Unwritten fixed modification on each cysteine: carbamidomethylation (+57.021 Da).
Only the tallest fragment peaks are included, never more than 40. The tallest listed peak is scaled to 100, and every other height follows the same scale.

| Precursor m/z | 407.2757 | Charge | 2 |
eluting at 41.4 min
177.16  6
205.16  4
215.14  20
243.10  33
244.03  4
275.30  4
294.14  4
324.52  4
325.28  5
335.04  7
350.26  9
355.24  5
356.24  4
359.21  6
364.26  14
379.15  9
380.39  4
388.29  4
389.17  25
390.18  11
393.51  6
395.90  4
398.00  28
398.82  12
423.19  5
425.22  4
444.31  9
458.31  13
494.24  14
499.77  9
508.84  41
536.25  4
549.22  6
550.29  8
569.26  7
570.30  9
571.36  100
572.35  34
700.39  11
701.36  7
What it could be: {"LEIVLVK": 0.98}
PTMs: none
Formula: C39H72N8O10
Error: -0.4 ppm
Share of listed intensity explained: 45%
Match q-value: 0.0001
Labelled peaks:
- y(3), 359.21
- y(4), 458.31
- y(5), 571.36
- y(6), 700.39
- b(2), 243.10
- b(5)-H2O, 550.29
- a(2), 215.14
- y(5) iso1, 572.35
- y(6) iso1, 701.36

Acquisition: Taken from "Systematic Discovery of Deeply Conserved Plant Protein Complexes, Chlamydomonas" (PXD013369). Sample organism: Chlamydomonas reinhardtii. Sample details: run type: fraction series; material: whole cells; fraction: 50. The peptides result from digestion with trypsin. The fragmentation method was CID. Fragment m/z values are accurate only to about 0.5.